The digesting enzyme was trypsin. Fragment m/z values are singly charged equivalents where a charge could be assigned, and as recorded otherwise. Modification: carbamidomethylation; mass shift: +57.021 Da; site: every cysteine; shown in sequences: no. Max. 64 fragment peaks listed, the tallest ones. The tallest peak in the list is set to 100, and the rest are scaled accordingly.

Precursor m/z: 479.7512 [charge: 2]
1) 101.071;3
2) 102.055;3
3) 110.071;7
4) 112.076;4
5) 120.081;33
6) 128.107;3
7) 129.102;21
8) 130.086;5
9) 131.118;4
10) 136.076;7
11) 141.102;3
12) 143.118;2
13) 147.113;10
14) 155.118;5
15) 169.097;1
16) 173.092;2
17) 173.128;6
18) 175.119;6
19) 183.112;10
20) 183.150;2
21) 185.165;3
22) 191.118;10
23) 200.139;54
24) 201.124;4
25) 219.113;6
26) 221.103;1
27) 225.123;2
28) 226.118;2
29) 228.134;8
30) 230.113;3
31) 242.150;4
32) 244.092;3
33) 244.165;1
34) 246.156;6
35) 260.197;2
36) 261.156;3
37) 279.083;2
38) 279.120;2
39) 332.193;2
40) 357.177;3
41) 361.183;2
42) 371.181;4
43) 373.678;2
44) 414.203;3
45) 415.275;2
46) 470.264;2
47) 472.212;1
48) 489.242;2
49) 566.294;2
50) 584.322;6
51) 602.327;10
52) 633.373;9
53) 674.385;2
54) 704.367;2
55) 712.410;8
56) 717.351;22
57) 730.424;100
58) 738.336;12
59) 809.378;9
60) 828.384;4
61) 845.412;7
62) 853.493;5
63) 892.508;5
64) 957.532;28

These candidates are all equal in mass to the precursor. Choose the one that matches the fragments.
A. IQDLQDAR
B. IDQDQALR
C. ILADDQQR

IQDLQDAR (A). Compare the matched b and y ions: 10 for A, 5 for B and 2 for C.

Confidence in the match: near certain
Peak identities:
* 101.071 = immonium Q
* 175.119 = y1
* 225.123 = b2-NH3
* 242.150 = b2
* 246.156 = y2
* 357.177 = b3
* 361.183 = y3
* 414.203 = y7-H2O++
* 470.264 = b4
* 472.212 = y4-NH3
* 489.242 = y4
* 602.327 = y5
* 717.351 = y6
* 828.384 = y7-NH3
* 845.412 = y7